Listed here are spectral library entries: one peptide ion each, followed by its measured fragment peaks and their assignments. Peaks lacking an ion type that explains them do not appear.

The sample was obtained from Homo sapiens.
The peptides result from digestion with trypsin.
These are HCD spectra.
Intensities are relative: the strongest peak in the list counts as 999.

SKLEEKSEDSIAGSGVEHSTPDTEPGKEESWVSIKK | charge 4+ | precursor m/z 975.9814
BEGIN PEAKS
129.102[999] = y1-H2O
147.112[142] = y1
216.134[236] = b2
275.208[292] = y2
283.176[177] = y7³⁺
329.217[175] = b3
458.260[157] = b4
475.323[202] = y4
587.303[128] = b5
623.810[101] = b11²⁺
694.382[868] = y12²⁺
715.396[145] = b6
847.502[101] = y7
1009.507[135] = y18²⁺
1027.482[125] = b20-H2O²⁺
1046.505[154] = b9
1078.040[153] = y19²⁺
1087.578[98] = y9-H2O
1105.586[206] = y9
1133.530[191] = b10
1193.064[122] = b23²⁺
1248.578[188] = b24-H2O²⁺
1257.571[304] = b24²⁺
1292.631[123] = y24²⁺
1293.134[224] = y24²⁺ iso1
1387.768[343] = y12
END PEAKS
Conf.: near certain

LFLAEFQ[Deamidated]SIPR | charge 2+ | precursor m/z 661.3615
BEGIN PEAKS
157.133[69] = internal-LA-CO
173.092[40] = internal-AE-CO
175.119[129] = y1
185.128[120] = internal-LA
201.087[70] = internal-AE
233.165[769] = a2
255.145[71] = y2-NH3
261.159[813] = b2
272.171[304] = y2
314.170[81] = internal-LAE
332.197[62] = internal-FLA
374.243[198] = b3
385.256[63] = y3
445.280[36] = b4
461.238[48] = internal-FLAE
472.287[228] = y4
601.330[238] = y5
748.398[536] = y6
859.437[68] = y7-H2O
877.440[619] = y7
948.477[999] = y8
1061.560[810] = y9
1208.624[69] = y10
END PEAKS
Conf.: near certain

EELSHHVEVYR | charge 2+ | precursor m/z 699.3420
BEGIN PEAKS
110.071[175] = H immonium
175.119[187] = y1
225.098[57] = internal-SH
231.097[126] = a2
241.082[44] = b2-H2O
259.092[278] = b2
338.181[144] = y2
401.712[178] = y6²⁺
437.250[188] = y3
470.243[311] = y7²⁺
504.753[56] = y8-H2O²⁺
513.759[305] = y8²⁺
566.290[301] = y4
568.273[75] = a5
570.300[330] = y9²⁺
578.253[144] = b5-H2O
596.270[68] = b5
634.822[57] = y10²⁺
665.357[433] = y5
690.339[965] = parent-H2O²⁺
690.840[970] = parent-H2O²⁺ iso1
705.326[65] = a6
715.316[49] = b6-H2O
733.329[57] = b6
785.387[46] = y6-NH3
802.419[999] = y6
939.479[339] = y7
943.418[56] = b8-H2O
1026.508[316] = y8
1139.593[174] = y9
END PEAKS
Conf.: near certain